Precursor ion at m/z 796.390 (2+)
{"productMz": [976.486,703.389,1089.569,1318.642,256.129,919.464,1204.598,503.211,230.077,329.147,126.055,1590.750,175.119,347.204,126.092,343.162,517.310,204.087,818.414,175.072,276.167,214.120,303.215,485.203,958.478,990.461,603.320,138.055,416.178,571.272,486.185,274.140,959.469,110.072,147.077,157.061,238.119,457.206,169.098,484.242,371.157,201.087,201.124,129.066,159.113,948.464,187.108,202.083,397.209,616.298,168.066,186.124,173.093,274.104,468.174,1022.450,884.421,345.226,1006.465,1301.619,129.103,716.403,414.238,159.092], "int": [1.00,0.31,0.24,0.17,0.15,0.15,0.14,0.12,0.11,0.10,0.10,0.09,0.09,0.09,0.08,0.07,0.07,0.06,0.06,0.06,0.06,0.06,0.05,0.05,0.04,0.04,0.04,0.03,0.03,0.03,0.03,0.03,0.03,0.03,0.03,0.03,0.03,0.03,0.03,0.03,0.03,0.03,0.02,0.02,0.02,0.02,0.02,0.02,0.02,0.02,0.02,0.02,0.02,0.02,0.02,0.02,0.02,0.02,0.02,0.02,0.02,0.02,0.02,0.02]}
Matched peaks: nothing assigned
Hits: unassigned
Observed mass: 1590.765 Da

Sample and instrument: Species of origin: Homo sapiens. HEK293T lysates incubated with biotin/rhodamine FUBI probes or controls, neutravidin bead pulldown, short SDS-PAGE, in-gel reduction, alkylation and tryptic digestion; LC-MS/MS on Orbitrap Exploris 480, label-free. Digest: trypsin. Measurements were performed with Orbitrap Exploris 480 as the instrument. Note that fragments of known charge are reported as if singly charged.